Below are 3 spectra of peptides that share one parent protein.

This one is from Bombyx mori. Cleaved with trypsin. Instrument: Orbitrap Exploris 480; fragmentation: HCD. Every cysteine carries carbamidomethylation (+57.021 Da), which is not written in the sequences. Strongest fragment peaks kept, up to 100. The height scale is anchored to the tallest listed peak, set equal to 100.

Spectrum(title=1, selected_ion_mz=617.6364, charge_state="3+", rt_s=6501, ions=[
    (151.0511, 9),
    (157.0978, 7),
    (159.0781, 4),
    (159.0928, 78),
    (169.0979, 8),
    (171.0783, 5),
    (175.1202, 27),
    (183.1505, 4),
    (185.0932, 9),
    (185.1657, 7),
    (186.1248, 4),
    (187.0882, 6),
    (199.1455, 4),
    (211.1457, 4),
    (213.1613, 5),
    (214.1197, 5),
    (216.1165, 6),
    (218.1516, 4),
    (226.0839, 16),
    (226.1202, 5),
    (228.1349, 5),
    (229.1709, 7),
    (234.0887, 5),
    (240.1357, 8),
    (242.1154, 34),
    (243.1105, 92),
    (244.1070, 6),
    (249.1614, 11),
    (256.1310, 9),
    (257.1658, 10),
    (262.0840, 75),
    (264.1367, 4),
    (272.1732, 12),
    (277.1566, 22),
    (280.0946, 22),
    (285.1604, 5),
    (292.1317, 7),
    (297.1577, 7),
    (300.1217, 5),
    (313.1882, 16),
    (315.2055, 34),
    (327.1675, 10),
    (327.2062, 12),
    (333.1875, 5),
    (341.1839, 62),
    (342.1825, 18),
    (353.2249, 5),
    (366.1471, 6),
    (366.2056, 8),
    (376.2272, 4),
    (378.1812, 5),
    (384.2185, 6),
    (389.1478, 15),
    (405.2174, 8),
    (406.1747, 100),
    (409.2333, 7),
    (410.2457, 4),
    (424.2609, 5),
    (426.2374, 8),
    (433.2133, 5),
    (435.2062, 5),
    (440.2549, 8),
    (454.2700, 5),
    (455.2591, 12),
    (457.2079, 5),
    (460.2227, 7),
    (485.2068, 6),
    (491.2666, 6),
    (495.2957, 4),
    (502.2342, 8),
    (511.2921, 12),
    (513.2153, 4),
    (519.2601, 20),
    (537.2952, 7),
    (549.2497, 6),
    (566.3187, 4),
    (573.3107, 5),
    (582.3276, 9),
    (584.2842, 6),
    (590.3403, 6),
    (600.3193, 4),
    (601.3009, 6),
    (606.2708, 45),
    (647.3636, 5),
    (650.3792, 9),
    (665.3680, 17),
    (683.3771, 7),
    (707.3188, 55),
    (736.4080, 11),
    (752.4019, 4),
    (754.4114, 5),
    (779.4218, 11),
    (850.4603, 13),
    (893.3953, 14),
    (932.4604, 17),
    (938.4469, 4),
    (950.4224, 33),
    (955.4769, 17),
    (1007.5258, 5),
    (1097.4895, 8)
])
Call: SPAALAATAFGWTGNMER - confident
Assigned peaks: 157.0978 = a2 | 159.0928 = immonium W | 175.1202 = y1 | 185.0932 = b2 | 228.1349 = a3 | 240.1357 = PAA internal | 256.1310 = b3 | 327.1675 = b4 | 327.2062 = AALA internal | 424.2609 = PAALA internal | 435.2062 = y3 | 440.2549 = b5 | 495.2957 = PAALAA internal | 511.2921 = b6 | 549.2497 = y4 | 582.3276 = b7 | 606.2708 = y5 | 665.3680 = b8-H2O | 683.3771 = b8 | 707.3188 = y6 | 736.4080 = b9-H2O | 754.4114 = b9 | 893.3953 = y7 | 950.4224 = y8 | 1097.4895 = y9

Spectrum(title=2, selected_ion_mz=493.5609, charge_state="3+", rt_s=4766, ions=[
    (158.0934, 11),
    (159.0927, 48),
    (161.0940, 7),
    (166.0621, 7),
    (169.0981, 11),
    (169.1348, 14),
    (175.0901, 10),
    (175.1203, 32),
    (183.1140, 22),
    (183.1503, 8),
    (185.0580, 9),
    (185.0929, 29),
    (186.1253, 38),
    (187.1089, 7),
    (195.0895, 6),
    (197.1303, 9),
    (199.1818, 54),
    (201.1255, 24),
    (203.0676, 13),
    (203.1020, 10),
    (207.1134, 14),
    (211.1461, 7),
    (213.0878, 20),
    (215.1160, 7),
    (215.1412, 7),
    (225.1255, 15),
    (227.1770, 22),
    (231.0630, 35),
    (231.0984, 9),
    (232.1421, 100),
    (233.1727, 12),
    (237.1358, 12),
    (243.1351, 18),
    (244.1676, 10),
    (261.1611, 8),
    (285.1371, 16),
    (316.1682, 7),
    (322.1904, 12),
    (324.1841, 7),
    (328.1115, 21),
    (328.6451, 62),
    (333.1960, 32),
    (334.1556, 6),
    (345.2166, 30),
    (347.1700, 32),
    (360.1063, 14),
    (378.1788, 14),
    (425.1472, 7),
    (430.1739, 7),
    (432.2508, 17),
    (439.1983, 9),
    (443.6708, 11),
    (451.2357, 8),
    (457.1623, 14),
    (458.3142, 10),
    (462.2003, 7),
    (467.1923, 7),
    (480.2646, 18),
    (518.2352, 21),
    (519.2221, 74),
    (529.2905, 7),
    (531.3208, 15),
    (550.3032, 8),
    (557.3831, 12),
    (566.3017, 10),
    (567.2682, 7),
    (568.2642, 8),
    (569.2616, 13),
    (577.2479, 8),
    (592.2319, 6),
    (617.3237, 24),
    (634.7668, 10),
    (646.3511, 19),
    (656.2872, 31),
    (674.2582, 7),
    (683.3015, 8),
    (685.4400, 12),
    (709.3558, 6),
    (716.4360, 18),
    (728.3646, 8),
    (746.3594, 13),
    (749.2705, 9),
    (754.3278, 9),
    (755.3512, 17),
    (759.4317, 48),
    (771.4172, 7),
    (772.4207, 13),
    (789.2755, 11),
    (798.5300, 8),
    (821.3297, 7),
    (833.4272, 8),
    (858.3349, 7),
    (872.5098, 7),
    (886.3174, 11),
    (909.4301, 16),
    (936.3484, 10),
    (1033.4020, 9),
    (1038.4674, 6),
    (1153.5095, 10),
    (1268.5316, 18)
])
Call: IPDDEYEHFWK - confident
Assigned peaks: 159.0927 = immonium W | 183.1503 = a2 | 211.1461 = b2 | 316.1682 = y2-NH3 | 333.1960 = y2 | 480.2646 = y3 | 577.2479 = y8(2+) | 617.3237 = y4 | 634.7668 = y9(2+) | 683.3015 = y10(2+) | 728.3646 = y5-H2O | 746.3594 = y5 | 909.4301 = y6 | 1038.4674 = y7 | 1153.5095 = y8 | 1268.5316 = y9

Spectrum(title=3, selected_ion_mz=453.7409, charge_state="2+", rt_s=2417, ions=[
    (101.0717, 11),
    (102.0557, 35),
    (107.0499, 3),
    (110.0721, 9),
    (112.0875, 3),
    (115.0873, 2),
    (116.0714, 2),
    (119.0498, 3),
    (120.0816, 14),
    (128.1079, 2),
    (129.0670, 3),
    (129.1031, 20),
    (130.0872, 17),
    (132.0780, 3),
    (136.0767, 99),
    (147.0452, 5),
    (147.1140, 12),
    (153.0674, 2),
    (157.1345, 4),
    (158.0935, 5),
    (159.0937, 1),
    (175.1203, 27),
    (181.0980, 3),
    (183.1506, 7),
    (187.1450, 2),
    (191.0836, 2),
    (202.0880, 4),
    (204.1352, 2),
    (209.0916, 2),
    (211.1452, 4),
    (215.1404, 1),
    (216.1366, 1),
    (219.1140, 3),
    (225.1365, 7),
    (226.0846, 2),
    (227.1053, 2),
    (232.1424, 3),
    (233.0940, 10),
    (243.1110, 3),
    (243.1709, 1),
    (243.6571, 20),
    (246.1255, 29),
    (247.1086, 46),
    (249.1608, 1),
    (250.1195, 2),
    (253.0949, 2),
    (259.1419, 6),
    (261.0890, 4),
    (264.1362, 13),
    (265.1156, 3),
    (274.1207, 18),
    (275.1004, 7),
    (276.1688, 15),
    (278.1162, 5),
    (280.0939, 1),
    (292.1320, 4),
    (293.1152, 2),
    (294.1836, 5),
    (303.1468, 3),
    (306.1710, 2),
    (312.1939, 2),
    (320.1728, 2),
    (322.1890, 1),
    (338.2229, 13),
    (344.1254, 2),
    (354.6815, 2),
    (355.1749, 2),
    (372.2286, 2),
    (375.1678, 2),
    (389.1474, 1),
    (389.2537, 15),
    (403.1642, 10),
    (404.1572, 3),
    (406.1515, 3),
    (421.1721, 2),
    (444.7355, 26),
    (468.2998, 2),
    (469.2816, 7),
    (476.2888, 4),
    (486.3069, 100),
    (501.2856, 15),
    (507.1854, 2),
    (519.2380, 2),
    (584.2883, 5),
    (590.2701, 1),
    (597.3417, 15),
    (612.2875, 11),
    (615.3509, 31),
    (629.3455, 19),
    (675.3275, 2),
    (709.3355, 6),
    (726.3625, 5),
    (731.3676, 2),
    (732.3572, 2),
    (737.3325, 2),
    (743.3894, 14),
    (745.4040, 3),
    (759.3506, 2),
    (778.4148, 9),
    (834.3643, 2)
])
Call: QYEPLTR - confident
Assigned peaks: 101.0717 = a1 | 102.0557 = immonium E | 112.0875 = immonium R-NH3 | 136.0767 = immonium Y | 158.0935 = y1-NH3 | 175.1203 = y1 | 183.1506 = PL-CO internal | 187.1450 = LT-CO internal | 209.0916 = EP-H2O internal | 211.1452 = PL internal | 215.1404 = LT internal | 227.1053 = EP internal | 243.6571 = y4(2+) | 259.1419 = y2-NH3 | 264.1362 = a2 | 274.1207 = b2-H2O | 276.1688 = y2 | 292.1320 = b2 | 293.1152 = YE internal | 294.1836 = PLT-H2O internal | 312.1939 = PLT internal | 372.2286 = y3-NH3 | 389.2537 = y3 | 403.1642 = b3-H2O | 421.1721 = b3 | 444.7355 = p-H2O(2+) | 468.2998 = y4-H2O | 469.2816 = y4-NH3 | 486.3069 = y4 | 597.3417 = y5-H2O | 615.3509 = y5 | 732.3572 = b6 | 778.4148 = y6

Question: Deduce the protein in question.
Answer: Endoplasmin-like protein (101743498, H9U396).

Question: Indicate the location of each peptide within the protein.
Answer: IPDDEYEHFWK (480-490), QYEPLTR (617-623), SPAALAATAFGWTGNMER (645-662).

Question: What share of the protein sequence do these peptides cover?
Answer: Residue count: 36 covered of 810 total (4%).